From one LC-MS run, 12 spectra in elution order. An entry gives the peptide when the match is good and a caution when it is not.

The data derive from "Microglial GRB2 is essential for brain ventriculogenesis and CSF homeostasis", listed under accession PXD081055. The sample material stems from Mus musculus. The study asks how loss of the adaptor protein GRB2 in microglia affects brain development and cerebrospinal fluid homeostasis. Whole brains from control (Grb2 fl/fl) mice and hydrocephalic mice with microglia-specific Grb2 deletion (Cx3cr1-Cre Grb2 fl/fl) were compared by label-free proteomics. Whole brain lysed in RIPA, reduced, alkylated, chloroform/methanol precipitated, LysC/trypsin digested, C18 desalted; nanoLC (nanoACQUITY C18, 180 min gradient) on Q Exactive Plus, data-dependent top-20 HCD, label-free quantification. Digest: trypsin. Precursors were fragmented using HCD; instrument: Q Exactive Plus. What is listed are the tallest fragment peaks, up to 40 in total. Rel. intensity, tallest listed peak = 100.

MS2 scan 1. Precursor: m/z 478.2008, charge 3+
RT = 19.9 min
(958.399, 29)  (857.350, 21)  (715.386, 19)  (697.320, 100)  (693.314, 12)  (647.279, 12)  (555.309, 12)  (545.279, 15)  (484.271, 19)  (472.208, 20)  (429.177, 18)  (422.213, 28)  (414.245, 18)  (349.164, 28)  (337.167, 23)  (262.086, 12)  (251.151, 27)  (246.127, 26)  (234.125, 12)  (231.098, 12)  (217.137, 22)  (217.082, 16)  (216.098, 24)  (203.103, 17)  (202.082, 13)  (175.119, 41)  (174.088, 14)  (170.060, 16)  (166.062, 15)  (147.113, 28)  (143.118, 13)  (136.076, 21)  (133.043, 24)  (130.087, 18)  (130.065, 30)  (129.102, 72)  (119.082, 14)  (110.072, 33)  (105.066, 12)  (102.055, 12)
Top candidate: NSC[Carbamidomethyl]ITC[Carbamidomethyl]PQC[Carbamidomethyl]HR [99%]
Precursor mass error: -0.0 ppm
Taxon: Mus musculus
Fragment annotation: imm. H at 110.072 | imm. C(cam) at 133.043 | a2 at 174.088 | y1 at 175.119 | b2 at 202.082 | y5(2+) at 349.164 | y6(2+) at 429.177 | y3 at 472.208 | y5 at 697.320 | y6 at 857.350 | y7 at 958.399

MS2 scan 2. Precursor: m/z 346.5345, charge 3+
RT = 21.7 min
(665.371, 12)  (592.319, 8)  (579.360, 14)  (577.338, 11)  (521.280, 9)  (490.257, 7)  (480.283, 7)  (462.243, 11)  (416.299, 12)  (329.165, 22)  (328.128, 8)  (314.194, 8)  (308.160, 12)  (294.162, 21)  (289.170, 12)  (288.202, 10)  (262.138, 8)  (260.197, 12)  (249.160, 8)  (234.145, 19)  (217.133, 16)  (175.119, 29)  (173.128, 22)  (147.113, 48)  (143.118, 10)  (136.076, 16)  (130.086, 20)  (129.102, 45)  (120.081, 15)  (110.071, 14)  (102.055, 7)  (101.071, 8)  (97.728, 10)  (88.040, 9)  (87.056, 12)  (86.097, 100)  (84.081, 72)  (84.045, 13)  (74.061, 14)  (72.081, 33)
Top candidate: KPFPINHGK [80%]
Fragment annotation: y1(2+) at 74.061 | imm. K-NH3 at 84.081 | imm. L/I at 86.097 | imm. N at 87.056 | imm. H at 110.071 | imm. F at 120.081 | y1-H2O at 129.102 | y1-NH3 at 130.086 | y1 at 147.113 | internal PINH at 462.243 | y6 at 665.371

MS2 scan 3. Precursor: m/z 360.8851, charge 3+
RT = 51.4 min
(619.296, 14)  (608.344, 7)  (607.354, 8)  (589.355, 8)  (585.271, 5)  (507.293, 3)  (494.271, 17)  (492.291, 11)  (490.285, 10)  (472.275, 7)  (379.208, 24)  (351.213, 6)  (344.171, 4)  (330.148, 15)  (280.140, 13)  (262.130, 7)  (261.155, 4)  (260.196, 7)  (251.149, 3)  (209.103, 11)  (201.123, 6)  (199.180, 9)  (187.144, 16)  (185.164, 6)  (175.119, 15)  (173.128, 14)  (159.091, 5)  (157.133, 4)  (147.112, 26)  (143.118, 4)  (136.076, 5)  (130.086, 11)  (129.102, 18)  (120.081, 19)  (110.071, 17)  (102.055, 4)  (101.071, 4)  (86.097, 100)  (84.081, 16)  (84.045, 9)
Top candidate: HAAVLVETIK [99%]
Precursor mass error: -0.4 ppm
Taxon: Mus musculus
Fragment annotation: imm. E-H2O at 84.045 | imm. K-NH3 at 84.081 | imm. L/I at 86.097 | imm. E at 102.055 | imm. H at 110.071 | y1-H2O at 129.102 | y1-NH3 at 130.086 | y1 at 147.112 | b2 at 209.103 | y2 at 260.196 | b3-H2O at 262.130 | b3 at 280.140 | a4 at 351.213 | b4 at 379.208 | y4-H2O at 472.275 | y4 at 490.285 | b5 at 492.291 | y5 at 589.355

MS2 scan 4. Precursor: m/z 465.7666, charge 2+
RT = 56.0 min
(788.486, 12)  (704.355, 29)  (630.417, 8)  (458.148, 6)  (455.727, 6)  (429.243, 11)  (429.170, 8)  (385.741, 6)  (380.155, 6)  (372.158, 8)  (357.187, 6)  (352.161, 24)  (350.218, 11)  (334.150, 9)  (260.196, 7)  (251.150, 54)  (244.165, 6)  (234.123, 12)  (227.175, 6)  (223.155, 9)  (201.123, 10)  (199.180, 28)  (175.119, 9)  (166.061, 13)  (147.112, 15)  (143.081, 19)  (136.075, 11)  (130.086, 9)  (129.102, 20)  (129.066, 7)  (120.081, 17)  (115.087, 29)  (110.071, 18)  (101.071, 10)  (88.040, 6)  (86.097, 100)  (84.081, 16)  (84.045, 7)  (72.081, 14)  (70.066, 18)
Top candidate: LIAELESR [45%]
Fragment annotation: imm. E-H2O at 84.045 | imm. L/I at 86.097 | y1 at 175.119 | a2 at 199.180 | b2 at 227.175 | y6 at 704.355

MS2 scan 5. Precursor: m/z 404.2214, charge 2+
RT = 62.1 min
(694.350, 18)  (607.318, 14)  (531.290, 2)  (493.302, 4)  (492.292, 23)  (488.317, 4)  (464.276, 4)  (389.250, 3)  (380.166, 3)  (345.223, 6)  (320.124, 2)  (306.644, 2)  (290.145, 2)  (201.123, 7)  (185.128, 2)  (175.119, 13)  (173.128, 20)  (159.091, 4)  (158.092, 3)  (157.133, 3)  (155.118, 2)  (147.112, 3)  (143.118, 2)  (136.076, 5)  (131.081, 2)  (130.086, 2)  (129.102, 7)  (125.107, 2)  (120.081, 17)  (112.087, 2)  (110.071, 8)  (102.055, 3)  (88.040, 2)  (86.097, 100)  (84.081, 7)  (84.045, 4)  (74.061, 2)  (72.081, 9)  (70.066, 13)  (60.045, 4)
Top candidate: LSDFGIR [99%]
Precursor mass error: -0.5 ppm
Taxon: Mus musculus
Fragment annotation: imm. S at 60.045 | imm. L/I at 86.097 | imm. D at 88.040 | imm. R-NH3 at 112.087 | imm. F at 120.081 | y1-NH3 at 158.092 | a2 at 173.128 | y1 at 175.119 | b2 at 201.123 | internal DFG at 320.124 | y3 at 345.223 | y4 at 492.292 | y5 at 607.318 | y6 at 694.350

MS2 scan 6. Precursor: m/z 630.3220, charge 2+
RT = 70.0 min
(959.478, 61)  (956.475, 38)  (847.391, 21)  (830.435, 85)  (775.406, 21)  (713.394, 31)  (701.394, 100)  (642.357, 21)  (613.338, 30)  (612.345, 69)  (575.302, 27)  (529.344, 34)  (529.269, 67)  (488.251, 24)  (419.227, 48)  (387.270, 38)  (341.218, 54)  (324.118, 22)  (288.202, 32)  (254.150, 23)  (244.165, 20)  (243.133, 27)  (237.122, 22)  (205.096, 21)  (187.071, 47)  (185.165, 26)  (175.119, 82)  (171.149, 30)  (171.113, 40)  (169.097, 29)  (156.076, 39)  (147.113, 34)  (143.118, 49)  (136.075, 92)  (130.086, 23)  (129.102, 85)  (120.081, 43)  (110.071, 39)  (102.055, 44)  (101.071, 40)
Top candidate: FGVDQALPQER [99%]
Precursor mass error: -0.9 ppm
Taxon: Mus musculus
Fragment annotation: imm. Q at 101.071 | imm. E at 102.055 | imm. F at 120.081 | y1 at 175.119 | b2 at 205.096 | y4 at 529.269 | y5 at 642.357 | y6 at 713.394 | b9 at 956.475

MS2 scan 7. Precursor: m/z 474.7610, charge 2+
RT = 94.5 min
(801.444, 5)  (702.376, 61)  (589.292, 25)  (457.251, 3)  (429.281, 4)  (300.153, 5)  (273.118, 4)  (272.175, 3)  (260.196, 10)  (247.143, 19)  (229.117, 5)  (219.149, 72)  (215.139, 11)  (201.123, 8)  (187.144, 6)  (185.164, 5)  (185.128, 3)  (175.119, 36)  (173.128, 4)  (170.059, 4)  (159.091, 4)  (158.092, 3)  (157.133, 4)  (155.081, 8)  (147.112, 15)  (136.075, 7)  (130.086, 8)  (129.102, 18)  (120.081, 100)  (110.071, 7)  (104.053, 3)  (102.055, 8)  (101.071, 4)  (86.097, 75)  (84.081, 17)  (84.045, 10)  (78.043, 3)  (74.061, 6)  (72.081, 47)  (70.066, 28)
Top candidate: FVLDALDR [98%]
Precursor mass error: -0.2 ppm
Taxon: Mus musculus
Fragment annotation: imm. V at 72.081 | imm. L/I at 86.097 | imm. F at 120.081 | internal AL-CO at 157.133 | y1-NH3 at 158.092 | y1 at 175.119 | internal AL at 185.128 | internal LD-CO at 201.123 | a2 at 219.149 | internal LD at 229.117 | b2 at 247.143 | y2-NH3 at 273.118 | internal LDA at 300.153 | y5 at 589.292 | y6 at 702.376 | y7 at 801.444

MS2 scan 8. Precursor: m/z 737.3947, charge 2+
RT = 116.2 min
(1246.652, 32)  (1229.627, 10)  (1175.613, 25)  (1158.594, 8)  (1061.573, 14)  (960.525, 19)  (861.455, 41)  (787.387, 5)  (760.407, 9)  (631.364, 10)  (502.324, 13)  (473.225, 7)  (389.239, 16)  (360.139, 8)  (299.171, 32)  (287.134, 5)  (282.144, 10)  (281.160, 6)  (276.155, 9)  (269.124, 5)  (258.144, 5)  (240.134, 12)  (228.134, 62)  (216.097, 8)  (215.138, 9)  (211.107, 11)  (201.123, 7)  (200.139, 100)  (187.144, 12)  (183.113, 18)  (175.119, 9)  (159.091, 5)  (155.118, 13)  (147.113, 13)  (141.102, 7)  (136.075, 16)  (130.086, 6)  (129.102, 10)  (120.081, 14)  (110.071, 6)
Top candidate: NLANTVTEEILEK [99%]
Precursor mass error: +1.8 ppm
Taxon: Mus musculus
Fragment annotation: y1-H2O at 129.102 | y1-NH3 at 130.086 | y1 at 147.113 | internal TV-H2O at 183.113 | a2 at 200.139 | internal TV at 201.123 | b2-NH3 at 211.107 | internal NT at 216.097 | b2 at 228.134 | y2-H2O at 258.144 | internal ANT-H2O at 269.124 | y2 at 276.155 | b3-H2O at 281.160 | b3-NH3 at 282.144 | internal ANT at 287.134 | b3 at 299.171 | internal TEE at 360.139 | y3 at 389.239 | internal TEEI at 473.225 | y4 at 502.324 | y5 at 631.364 | y6 at 760.407 | y7 at 861.455 | y8 at 960.525 | y9 at 1061.573 | y10-NH3 at 1158.594 | y10 at 1175.613 | y11-NH3 at 1229.627 | y11 at 1246.652

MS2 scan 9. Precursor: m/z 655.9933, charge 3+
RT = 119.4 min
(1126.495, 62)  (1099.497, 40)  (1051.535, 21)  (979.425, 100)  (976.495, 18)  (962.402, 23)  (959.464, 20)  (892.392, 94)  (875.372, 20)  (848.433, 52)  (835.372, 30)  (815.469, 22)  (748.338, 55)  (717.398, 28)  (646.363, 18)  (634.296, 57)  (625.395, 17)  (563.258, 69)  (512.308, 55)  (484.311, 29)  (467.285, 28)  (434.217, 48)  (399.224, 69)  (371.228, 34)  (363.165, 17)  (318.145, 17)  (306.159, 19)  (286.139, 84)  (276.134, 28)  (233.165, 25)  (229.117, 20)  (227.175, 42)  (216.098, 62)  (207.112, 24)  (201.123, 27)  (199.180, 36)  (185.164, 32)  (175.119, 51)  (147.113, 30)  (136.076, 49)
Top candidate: LGDLLISQFSGSNAEQMR [99%]
Precursor mass error: -2.3 ppm
Taxon: Mus musculus
Fragment annotation: y1 at 175.119 | internal LL-CO at 199.180 | internal IS at 201.123 | internal SQ at 216.098 | internal LL at 227.175 | internal DL at 229.117 | internal QF at 276.134 | b3 at 286.139 | y2 at 306.159 | internal SQF at 363.165 | a4 at 371.228 | b4 at 399.224 | y3 at 434.217 | a5 at 484.311 | b5 at 512.308 | y4 at 563.258 | b6 at 625.395 | y5 at 634.296 | y6 at 748.338 | y7 at 835.372 | y8-NH3 at 875.372 | y8 at 892.392 | y9-NH3 at 962.402 | y9 at 979.425 | y10 at 1126.495

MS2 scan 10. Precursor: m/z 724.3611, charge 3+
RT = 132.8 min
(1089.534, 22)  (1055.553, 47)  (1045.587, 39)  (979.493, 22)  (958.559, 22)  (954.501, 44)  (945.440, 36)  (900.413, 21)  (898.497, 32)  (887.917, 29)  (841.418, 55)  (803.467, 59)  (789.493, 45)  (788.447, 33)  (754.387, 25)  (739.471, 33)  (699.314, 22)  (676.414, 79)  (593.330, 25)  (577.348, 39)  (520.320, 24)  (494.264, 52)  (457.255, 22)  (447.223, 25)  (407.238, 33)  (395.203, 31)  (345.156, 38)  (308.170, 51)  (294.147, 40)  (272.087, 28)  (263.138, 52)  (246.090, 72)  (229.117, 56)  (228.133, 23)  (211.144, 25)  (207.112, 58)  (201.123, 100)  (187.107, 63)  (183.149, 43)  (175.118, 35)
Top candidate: MNVVVSALEASGLGPSHLDM[Oxidation]K [60%]
Fragment annotation: b2 at 246.090 | y2 at 294.147 | b3 at 345.156 | y8 at 900.413 | y19-H2O(2+) at 954.501

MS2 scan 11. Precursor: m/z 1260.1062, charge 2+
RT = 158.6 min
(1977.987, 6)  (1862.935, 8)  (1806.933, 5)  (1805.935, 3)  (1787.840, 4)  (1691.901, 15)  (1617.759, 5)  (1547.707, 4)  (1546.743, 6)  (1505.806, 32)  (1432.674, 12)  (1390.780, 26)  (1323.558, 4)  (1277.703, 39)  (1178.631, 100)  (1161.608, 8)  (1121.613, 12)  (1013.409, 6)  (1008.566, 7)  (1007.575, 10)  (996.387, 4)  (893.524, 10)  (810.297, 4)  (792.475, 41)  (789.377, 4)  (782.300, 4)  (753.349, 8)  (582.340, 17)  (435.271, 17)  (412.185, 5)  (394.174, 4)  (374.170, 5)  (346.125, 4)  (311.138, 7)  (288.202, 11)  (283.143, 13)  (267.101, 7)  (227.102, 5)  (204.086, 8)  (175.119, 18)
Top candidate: FYTEDGNWDLVGNNTPIFFIR picked at isotope +1 [90%]
Fragment annotation: y1 at 175.119 | a2 at 283.143 | y2 at 288.202 | b2 at 311.138 | internal TED at 346.125 | b3-H2O at 394.174 | b3 at 412.185 | y3 at 435.271 | y4 at 582.340 | y6 at 792.475 | b7-NH3 at 810.297 | y7 at 893.524 | b8-NH3 at 996.387 | y8 at 1007.575 | b8 at 1013.409 | y9 at 1121.613 | y10-NH3 at 1161.608 | y10 at 1178.631 | y11 at 1277.703 | b11-NH3 at 1323.558 | y12 at 1390.780 | y13 at 1505.806 | y14 at 1691.901 | y15 at 1805.935 | y15 isotope at 1806.933 | y16 at 1862.935 | y17 at 1977.987

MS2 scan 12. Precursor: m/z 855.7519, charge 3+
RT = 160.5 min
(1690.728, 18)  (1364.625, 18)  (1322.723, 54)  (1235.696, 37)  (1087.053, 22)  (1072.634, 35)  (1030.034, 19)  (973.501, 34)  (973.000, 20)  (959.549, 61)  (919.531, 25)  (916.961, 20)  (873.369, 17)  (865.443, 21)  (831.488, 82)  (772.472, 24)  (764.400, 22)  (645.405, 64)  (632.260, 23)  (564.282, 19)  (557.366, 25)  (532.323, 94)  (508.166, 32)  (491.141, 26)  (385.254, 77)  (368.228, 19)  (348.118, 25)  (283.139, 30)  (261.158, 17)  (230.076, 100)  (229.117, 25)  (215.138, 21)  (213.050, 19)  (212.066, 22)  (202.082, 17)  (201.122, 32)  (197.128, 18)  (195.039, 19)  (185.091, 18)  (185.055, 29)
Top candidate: DNYDLLEENHSYIQWLFPLR [99%]
Precursor mass error: +0.1 ppm
Taxon: Mus musculus
Fragment annotation: internal DL-CO at 201.122 | a2 at 202.082 | b2-H2O at 212.066 | b2-NH3 at 213.050 | internal DL at 229.117 | b2 at 230.076 | internal LF at 261.158 | y3-NH3 at 368.228 | y3 at 385.254 | b4-NH3 at 491.141 | b4 at 508.166 | y4 at 532.323 | y5 at 645.405 | y6 at 831.488 | y7 at 959.549 | y15(2+) at 973.000 | y15(2+) isotope at 973.501 | y8 at 1072.634 | y17(2+) at 1087.053 | y9 at 1235.696 | y10 at 1322.723